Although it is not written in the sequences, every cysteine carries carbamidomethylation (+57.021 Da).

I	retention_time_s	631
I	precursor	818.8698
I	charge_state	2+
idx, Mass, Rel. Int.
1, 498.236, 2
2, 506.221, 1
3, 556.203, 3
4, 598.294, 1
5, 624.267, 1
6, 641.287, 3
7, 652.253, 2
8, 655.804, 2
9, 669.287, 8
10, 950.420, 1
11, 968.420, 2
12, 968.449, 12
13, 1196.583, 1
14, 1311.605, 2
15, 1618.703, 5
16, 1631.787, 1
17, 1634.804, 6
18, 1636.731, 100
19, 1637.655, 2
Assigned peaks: [(498.24, "y4"), (598.29, "y11^2+"), (655.80, "y12^2+ +D"), (556.20, "b4"), (669.29, "b5 +L"), (968.45, "b8 +PTT"), (652.25, "b5-NH3"), (950.42, "b8-H2O"), (641.29, "a5"), (1636.73, "precursor")]
What it could be:
- YYDNLPTTGNEHGR (prob. 90%)
Mods: none; Chemical formula: C70H101N21O25; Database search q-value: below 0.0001; Protein: Fumarate hydratase class I (Amuc_2144, B2UPS4); Location: 252-265; Species: Akkermansia muciniphila

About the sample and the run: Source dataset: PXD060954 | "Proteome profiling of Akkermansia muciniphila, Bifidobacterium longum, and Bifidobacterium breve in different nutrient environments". Sampled organism(s): Akkermansia muciniphila ATCC BAA-835. The sample: strain: ATCC BAA-835; treatment: monoculture; medium: BHI base medium; material: cell pellet; time: 24 h. Digestion was done with trypsin. Recorded on timsTOF Pro.